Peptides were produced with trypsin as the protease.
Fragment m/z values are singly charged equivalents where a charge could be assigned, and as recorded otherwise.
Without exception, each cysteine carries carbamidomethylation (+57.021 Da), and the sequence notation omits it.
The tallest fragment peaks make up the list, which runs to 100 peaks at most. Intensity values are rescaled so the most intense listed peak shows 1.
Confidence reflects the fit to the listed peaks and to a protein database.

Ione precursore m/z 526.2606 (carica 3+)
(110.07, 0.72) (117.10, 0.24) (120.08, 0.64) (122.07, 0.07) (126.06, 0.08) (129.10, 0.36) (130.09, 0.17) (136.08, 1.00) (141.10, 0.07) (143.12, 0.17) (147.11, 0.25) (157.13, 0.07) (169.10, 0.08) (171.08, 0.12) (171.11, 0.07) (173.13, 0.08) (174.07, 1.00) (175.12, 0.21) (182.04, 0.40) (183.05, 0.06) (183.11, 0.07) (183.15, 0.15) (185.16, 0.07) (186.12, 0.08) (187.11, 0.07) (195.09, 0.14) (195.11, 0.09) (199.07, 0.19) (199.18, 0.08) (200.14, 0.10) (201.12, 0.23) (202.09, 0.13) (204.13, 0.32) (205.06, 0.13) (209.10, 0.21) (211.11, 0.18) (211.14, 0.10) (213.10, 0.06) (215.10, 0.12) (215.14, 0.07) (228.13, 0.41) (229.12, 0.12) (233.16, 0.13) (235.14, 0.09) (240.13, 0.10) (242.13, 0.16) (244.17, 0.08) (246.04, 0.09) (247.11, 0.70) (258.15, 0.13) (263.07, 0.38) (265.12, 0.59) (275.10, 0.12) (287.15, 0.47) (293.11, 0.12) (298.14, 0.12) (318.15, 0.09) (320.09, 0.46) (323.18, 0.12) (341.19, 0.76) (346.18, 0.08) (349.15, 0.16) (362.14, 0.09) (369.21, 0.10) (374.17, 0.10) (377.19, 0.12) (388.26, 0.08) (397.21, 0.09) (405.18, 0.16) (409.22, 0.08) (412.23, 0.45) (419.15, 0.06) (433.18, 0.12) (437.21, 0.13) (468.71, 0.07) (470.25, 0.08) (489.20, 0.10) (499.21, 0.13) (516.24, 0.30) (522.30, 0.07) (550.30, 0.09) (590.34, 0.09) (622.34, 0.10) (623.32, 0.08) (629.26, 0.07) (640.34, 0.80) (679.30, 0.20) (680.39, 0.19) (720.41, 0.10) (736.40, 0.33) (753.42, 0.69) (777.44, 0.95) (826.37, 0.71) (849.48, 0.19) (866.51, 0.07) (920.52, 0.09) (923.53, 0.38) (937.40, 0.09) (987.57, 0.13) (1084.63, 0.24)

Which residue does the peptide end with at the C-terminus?
Lysine, symbol K.

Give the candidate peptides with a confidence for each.
EYVDM[Oxidation]GLIDIAHGK - high, 99%

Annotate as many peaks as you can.
136.08 immonium Y
640.34 y6
341.19 y3
110.07 immonium H
753.42 y7
265.12 a2
320.09 int. DM[Oxidation]G
412.23 y4
923.53 y9
129.10 y1-H2O
736.40 y7-NH3
204.13 y2
147.11 y1
849.48 y8-NH3
130.09 y1-NH3
437.21 int. DIAH
433.18 int. DM[Oxidation]GL
275.10 b2-H2O
293.11 b2
323.18 y3-H2O
489.20 b4-H2O
374.17 b3-H2O
318.15 int. M[Oxidation]GL
362.14 int. VDM[Oxidation]
623.32 y6-NH3
186.12 y2-H2O
187.11 y2-NH3
866.51 y8

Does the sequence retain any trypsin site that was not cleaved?
No, none.

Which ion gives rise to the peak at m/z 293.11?
m/z 293.11 is b2: the first 2 residues (EY), charge 1+.

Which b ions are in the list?
b2.

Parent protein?
SFRICE_006917 (SFRICE_006917, A0A2H1V0P3, Spodoptera frugiperda), residues 460 to 473 (shared; other genes: 1).